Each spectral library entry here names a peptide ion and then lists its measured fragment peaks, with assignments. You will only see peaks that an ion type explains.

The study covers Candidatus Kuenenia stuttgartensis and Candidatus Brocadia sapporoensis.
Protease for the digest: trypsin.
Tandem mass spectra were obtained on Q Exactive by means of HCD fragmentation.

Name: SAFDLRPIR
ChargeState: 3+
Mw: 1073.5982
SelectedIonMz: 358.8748
mass_to_charge: [86.097, 88.040, 112.088, 120.081, 131.082, 158.093, 159.077, 175.120, 183.149, 201.124, 211.145, 229.120, 235.108, 263.104, 270.194, 271.180, 319.212, 327.725, 368.232, 385.258, 458.773, 480.327, 494.293, 524.333, 637.422, 752.445]
relInt: [354, 23, 42, 610, 716, 29, 148, 267, 37, 117, 26, 22, 33, 51, 34, 32, 23, 1000, 27, 212, 198, 23, 89, 42, 56, 58]
assignment: ["Imm-L/I", "Imm-D", "Imm-R-NH3", "Imm-F", "a2", "y1-NH3", "b2", "y1", "int PI-CO", "int DL-CO", "int PI", "int DL", "int FD-CO", "int FD", "y2-H2O", "y4++", "y5-NH3++", "y5++", "y3-NH3", "y3", "y7++", "int LRPI", "y8++", "y4-NH3", "y5-NH3", "y6-NH3"]
ID confidence: 0.99

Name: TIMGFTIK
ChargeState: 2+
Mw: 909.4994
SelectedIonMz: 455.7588
mass_to_charge: [74.061, 84.082, 86.097, 104.054, 120.081, 129.103, 130.087, 147.113, 187.145, 189.071, 197.129, 205.098, 215.140, 231.114, 249.124, 260.198, 288.135, 306.146, 336.139, 361.246, 385.189, 437.187, 508.314, 532.262, 565.337, 696.378]
relInt: [77, 125, 275, 56, 132, 161, 56, 120, 1000, 23, 18, 13, 112, 15, 18, 65, 43, 43, 36, 48, 12, 50, 12, 20, 54, 124]
assignment: ["a1", "Imm-K-NH3", "Imm-L/I", "Imm-M", "Imm-F", "y1-H2O", "y1-NH3", "y1", "a2", "int MG", "b2-H2O", "int GF", "b2", "int FT-H2O", "int FT", "y2", "int GFT-H2O", "int GFT", "int MGF", "y3", "b4-H2O", "int MGFT", "y4", "b5-H2O", "y5", "y6"]
ID confidence: 0.99

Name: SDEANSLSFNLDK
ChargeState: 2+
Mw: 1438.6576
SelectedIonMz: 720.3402
mass_to_charge: [102.056, 120.082, 129.103, 130.087, 147.114, 175.072, 203.067, 262.141, 314.100, 332.109, 349.152, 375.227, 403.150, 489.271, 636.339, 723.370, 836.457, 923.487, 1037.532, 1108.568]
relInt: [342, 371, 719, 291, 445, 368, 1000, 240, 148, 380, 127, 172, 155, 254, 204, 558, 193, 229, 194, 149]
assignment: ["Imm-E", "Imm-F", "y1-H2O", "y1-NH3", "y1", "a2", "b2", "y2", "b3-H2O", "b3", "int SFN", "y3", "b4", "y4", "y5", "y6", "y7", "y8", "y9", "y10"]
ID confidence: 0.99

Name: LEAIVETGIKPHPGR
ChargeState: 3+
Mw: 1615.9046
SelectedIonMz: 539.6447
mass_to_charge: [157.134, 159.077, 173.093, 175.120, 183.077, 185.129, 201.088, 201.124, 215.140, 229.119, 235.122, 243.135, 284.198, 314.172, 329.194, 466.255, 481.782, 537.298, 546.304, 563.307, 595.839, 652.384, 687.898, 691.404, 861.509, 962.557, 1091.599]
relInt: [355, 109, 84, 499, 94, 333, 115, 140, 921, 150, 85, 910, 84, 449, 399, 83, 257, 103, 187, 1000, 391, 116, 183, 309, 218, 202, 177]
assignment: ["int AI-CO", "int TG", "int EA-CO", "y1", "int EA-H2O", "int AI", "int EA", "int VE-CO", "a2", "int VE", "int PH", "b2", "int AIV", "b3", "y3", "y4", "y9++", "y10-H2O++", "y10++", "y5", "y11++", "y12++", "y13++", "y6", "y8", "y9", "y10"]
ID confidence: 0.99